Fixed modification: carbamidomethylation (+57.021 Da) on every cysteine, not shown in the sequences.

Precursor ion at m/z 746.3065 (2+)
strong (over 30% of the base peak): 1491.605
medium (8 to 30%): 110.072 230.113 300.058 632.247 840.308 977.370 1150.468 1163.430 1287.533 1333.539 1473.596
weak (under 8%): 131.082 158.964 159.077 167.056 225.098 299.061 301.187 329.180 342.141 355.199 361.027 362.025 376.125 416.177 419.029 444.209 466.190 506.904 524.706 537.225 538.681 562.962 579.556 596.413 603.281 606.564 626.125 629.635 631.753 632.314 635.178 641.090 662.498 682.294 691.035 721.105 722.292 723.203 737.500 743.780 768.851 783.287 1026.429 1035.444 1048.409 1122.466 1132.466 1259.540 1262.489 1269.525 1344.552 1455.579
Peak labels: none made
Interpretation: unidentified
Observed mass: 1490.598 Da

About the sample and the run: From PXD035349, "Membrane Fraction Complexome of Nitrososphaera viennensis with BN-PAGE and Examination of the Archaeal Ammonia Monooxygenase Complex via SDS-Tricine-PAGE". organism=Nitrososphaera viennensis EN76. Experimental condition: strain: EN76; material: membrane fraction; medium: freshwater medium with ammonium chloride and pyruvate; setting: continuous bioreactor culture; extract: n-dodecyl-beta-D-maltoside solubilised membrane proteins, gel bands. The protease used was trypsin. Note that the instrument was Q Exactive HF. Peaks come from MaxQuant's processed lists, in which most multiply charged fragments are given as 1+.